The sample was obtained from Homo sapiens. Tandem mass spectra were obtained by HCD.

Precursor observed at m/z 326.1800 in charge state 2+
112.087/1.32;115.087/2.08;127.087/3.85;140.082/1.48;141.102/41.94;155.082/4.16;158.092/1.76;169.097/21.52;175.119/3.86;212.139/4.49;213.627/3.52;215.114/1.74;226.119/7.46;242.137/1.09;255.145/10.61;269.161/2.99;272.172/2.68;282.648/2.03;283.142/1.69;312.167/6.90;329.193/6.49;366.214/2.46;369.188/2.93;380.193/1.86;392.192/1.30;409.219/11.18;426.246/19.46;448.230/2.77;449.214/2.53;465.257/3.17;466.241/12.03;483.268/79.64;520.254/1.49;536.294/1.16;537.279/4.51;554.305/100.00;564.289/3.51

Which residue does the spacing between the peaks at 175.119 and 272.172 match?
A gap of 97.053 fits proline (P), residue mass 97.053.

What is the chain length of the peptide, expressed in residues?
The peptide is 7 residues long.

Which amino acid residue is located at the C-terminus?
The residue is arginine (R).

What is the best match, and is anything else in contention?
1. PAGPGPR - fairly confident

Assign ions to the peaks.
112.087 = Imm-R-NH3 | 127.087 = int. GP-CO | 141.102 = a2 | 155.082 = int. GP | 158.092 = y1-NH3 | 169.097 = b2 | 175.119 = y1 | 213.627 = y4++ | 226.119 = b3 | 242.137 = y5++ | 255.145 = y2-NH3 | 272.172 = y2 | 283.142 = int. AGPG | 312.167 = y3-NH3 | 329.193 = y3 | 380.193 = b5 | 409.219 = y4-NH3 | 426.246 = y4 | 466.241 = y5-NH3 | 483.268 = y5 | 537.279 = y6-NH3 | 554.305 = y6

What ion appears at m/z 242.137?
m/z 242.137 corresponds to y5++, i.e. the last 5 residues (GPGPR), charge 2+.

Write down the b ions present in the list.
b2, b3 and b5.